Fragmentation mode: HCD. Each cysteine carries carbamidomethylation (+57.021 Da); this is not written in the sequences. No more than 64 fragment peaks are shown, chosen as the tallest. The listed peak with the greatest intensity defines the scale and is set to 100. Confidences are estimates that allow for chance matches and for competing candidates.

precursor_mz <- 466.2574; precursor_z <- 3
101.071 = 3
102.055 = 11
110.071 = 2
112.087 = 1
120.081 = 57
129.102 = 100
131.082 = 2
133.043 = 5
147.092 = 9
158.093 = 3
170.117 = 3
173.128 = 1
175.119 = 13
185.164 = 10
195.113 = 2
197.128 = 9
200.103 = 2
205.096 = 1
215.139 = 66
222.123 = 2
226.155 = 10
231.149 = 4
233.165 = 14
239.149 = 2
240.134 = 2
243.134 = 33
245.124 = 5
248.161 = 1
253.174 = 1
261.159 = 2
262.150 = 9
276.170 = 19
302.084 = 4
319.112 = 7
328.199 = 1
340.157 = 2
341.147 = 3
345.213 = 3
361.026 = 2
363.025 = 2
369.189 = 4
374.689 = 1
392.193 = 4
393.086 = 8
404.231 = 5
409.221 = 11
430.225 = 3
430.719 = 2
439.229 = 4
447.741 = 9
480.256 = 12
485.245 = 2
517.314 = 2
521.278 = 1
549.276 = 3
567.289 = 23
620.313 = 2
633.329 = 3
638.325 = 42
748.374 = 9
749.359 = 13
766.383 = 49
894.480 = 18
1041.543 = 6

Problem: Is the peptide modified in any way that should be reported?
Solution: No, there is none to report.

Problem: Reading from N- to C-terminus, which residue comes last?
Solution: Arginine (R)

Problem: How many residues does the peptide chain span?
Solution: Length: 12 residues.

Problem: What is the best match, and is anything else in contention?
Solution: LEIFKQASAFSR [0.99]

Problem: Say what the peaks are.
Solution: y1 = 175.119, y2 = 262.150, y3 = 409.221, y4 = 480.256, y5 = 567.289, y6 = 638.325, y7 = 766.383, y8 = 894.480, y8++ = 447.741, y9 = 1041.543, y9++ = 521.278, b2 = 243.134, y1-NH3 = 158.093, y2-NH3 = 245.124, y3-NH3 = 392.193, y5-H2O = 549.276, y6-H2O = 620.313, y7-H2O = 748.374, y7-NH3 = 749.359, y7-H2O++ = 374.689, y8-NH3++ = 439.229, y11-H2O++ = 633.329, a2 = 215.139, QA internal = 200.103, IF-CO internal = 233.165, IF internal = 261.159, FK internal = 276.170, KQA internal = 328.199, FKQ internal = 404.231, IFKQ internal = 517.314, imm. Q = 101.071, imm. E = 102.055, imm. R-NH3 = 112.087, imm. F = 120.081

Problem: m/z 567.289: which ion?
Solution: m/z 567.289: y5, the last 5 residues (SAFSR), charge 1+.

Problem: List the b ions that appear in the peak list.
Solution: b2.

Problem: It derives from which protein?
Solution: Transforming growth factor-beta-induced protein ig-h3 (TGFBI, Q15582), residues 651 to 662.

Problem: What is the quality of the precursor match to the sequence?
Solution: Since the calculated m/z is 466.2576, the error works out to -0.5 ppm.